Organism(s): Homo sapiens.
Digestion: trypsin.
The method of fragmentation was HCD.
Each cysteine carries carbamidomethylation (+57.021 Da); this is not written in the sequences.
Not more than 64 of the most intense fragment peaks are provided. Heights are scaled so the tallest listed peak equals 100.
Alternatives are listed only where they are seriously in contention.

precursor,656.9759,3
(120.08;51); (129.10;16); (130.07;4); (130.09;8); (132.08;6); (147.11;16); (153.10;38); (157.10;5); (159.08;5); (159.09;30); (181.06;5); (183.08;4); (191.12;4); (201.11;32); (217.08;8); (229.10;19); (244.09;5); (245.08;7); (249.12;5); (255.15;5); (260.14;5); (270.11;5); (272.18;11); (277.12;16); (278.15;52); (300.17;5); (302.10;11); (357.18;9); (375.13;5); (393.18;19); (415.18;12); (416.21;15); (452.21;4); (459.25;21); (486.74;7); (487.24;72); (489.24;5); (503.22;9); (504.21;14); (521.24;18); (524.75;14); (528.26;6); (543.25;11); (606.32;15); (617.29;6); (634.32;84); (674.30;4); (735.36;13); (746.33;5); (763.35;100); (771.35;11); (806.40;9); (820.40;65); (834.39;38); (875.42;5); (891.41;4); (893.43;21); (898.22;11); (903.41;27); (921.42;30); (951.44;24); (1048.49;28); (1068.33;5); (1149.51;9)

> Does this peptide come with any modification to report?
No.

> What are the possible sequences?
RMQAFEASPMWLQDMK
Confidence: confident, 99%
Other possibilities: none found

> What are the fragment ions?
120.08: immonium F, 129.10: y1-H2O, 130.09: y1-NH3, 147.11: y1, 159.08: AS internal, 159.09: immonium W, 201.11: PM-CO internal, 229.10: PM internal, 244.09: QD internal, 249.12: FE-CO internal, 260.14: y2-H2O, 272.18: WL-CO internal, 277.12: FE internal, 278.15: y2, 300.17: WL internal, 357.18: LQD internal, 375.13: QDM internal, 393.18: y3, 415.18: PMW internal, 416.21: b3, 452.21: b8-H2O(2+), 459.25: a4, 487.24: b4, 503.22: y4-H2O, 504.21: y4-NH3, 521.24: y4, 524.75: y8(2+), 528.26: PMWL internal, 543.25: WLQD internal, 606.32: a5, 617.29: b5-NH3, 634.32: b5, 735.36: a6, 746.33: b6-NH3, 763.35: b6, 771.35: PMWLQD internal, 806.40: a7, 820.40: y6, 834.39: b7, 893.43: a8, 903.41: b8-H2O, 921.42: b8, 951.44: y7, 1048.49: y8, 1149.51: b10

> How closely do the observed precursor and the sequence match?
Referenced to the computed m/z of 656.9758, the error is +0.1 ppm.